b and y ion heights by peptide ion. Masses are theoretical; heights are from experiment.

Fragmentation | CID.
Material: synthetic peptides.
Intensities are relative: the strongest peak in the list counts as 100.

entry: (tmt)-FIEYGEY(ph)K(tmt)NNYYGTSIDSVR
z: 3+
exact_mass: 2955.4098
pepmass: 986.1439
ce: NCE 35
peakList:
  361.2194: 41  # y3
  377.2386: 24  # b1
  476.2463: 6  # y4
  490.3227: 22  # b2
  499.2511: 3  # y9²⁺
  580.7828: 2  # y10²⁺
  589.3304: 6  # y5
  619.3653: 56  # b3
  676.3624: 14  # y6
  694.8257: 3  # y12²⁺
  777.4101: 9  # y7
  782.4286: 26  # b4
  784.8937: 18  # b8²⁺
  834.4316: 39  # y8
  839.4501: 20  # b5
  841.9152: 23  # b9²⁺
  873.4547: 16  # y13²⁺
  898.9366: 34  # b10²⁺
  968.4927: 99  # b6
  994.9695: 2  # y14²⁺
  997.4949: 18  # y9
  1059.4907: 8  # y15²⁺
  1062.0000: 29  # b12²⁺
  1088.0015: 16  # y16²⁺
  1090.5107: 11  # b13²⁺
  1141.0345: 8  # b14²⁺
  1160.5582: 30  # y10
  1169.5332: 46  # y17²⁺
  1184.5505: 14  # b15²⁺
  1211.5223: 9  # b7
  1234.0544: 8  # y18²⁺
  1241.0927: 13  # b16²⁺
  1274.6012: 15  # y11
  1290.5964: 31  # y19²⁺
  1298.6061: 100  # b17²⁺
  1342.1221: 14  # b18²⁺
  1388.6440: 10  # y12
  1391.6564: 26  # b19²⁺
  1568.7803: 2  # b8
  1682.8231: 1  # b9
  1796.8661: 4  # b10
  1959.9294: 1  # b11

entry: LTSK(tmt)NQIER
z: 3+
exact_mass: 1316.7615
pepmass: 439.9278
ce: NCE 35
peakList:
  175.1190: 10  # y1
  215.1390: 16  # b2
  302.1711: 1  # b3
  304.1616: 11  # y2
  330.2181: 10  # b4²⁺
  387.2396: 12  # b5²⁺
  417.2456: 55  # y3
  451.2689: 8  # b6²⁺
  507.8109: 5  # b7²⁺
  508.8062: 15  # y6²⁺
  545.3042: 11  # y4
  552.3221: 100  # y7²⁺
  572.3322: 8  # b8²⁺
  602.8460: 22  # y8²⁺
  659.3471: 24  # y5

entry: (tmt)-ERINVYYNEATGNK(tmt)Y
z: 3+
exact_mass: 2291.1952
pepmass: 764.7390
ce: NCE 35
peakList:
  258.1606: 1  # b2²⁺
  270.1732: 1  # y2²⁺
  314.7026: 2  # b3²⁺
  359.2128: 3  # b1
  371.7241: 3  # b4²⁺
  406.2292: 1  # y5²⁺
  421.2583: 6  # b5²⁺
  502.7899: 16  # b6²⁺
  515.3139: 2  # b2
  539.3391: 12  # y2
  584.3217: 22  # b7²⁺
  628.3979: 2  # b3
  641.3431: 47  # b8²⁺
  653.3820: 12  # y3
  705.8644: 100  # b9²⁺
  710.4034: 58  # y4
  726.3538: 13  # y10²⁺
  741.3829: 86  # b10²⁺
  742.4409: 23  # b4
  791.9068: 24  # b11²⁺
  811.4511: 51  # y5
  820.4175: 10  # b12²⁺
  841.5093: 6  # b5
  877.4390: 12  # b13²⁺
  882.4882: 28  # y6
  967.5021: 3  # y14²⁺
  1004.5726: 9  # b6
  1011.5308: 9  # y7
  1125.5737: 9  # y8
  1167.6360: 7  # b7
  1281.6790: 4  # b8
  1288.6371: 2  # y9
  1410.7214: 3  # b9
  1451.7004: 2  # y10
  1481.7587: 4  # b10

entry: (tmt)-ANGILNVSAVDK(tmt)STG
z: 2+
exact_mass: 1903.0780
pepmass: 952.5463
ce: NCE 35
peakList:
  301.2073: 7  # b1
  415.2502: 13  # b2
  453.7583: 2  # y7²⁺
  472.2717: 25  # b3
  497.2744: 2  # y8²⁺
  546.8085: 4  # y9²⁺
  585.3558: 35  # b4
  621.3769: 100  # y4
  660.3721: 4  # y11²⁺
  698.4398: 27  # b5
  716.9141: 9  # y12²⁺
  736.4039: 25  # y5
  745.4248: 5  # y13²⁺
  802.4463: 5  # y14²⁺
  812.4828: 36  # b6
  820.9904: 22  # b12²⁺
  835.4723: 18  # y6
  864.5065: 40  # b13²⁺
  906.5094: 31  # y7
  911.5512: 44  # b7
  915.0303: 71  # b14²⁺
  993.5414: 44  # y8
  998.5832: 9  # b8
  1069.6204: 11  # b9
  1092.6099: 15  # y9
  1168.6887: 15  # b10
  1206.6527: 27  # y10
  1283.7157: 44  # b11
  1319.7368: 27  # y11
  1432.8209: 4  # y12
  1489.8423: 13  # y13
  1603.8853: 7  # y14

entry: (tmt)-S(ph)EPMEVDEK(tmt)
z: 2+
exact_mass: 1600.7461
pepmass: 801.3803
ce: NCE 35
peakList:
  360.2105: 3  # y4²⁺
  376.2757: 36  # y1
  397.1686: 19  # b1
  490.2520: 3  # y6²⁺
  505.3183: 84  # y2
  526.2112: 20  # b2
  538.7784: 2  # y7²⁺
  603.2997: 5  # y8²⁺
  620.3453: 19  # y3
  719.4137: 30  # y4
  754.3044: 43  # b4
  848.4563: 10  # y5
  883.3470: 18  # b5
  979.4968: 8  # y6
  982.4154: 12  # b6
  1076.5496: 100  # y7
  1097.4424: 43  # b7
  1205.5922: 23  # y8
  1226.4850: 12  # b8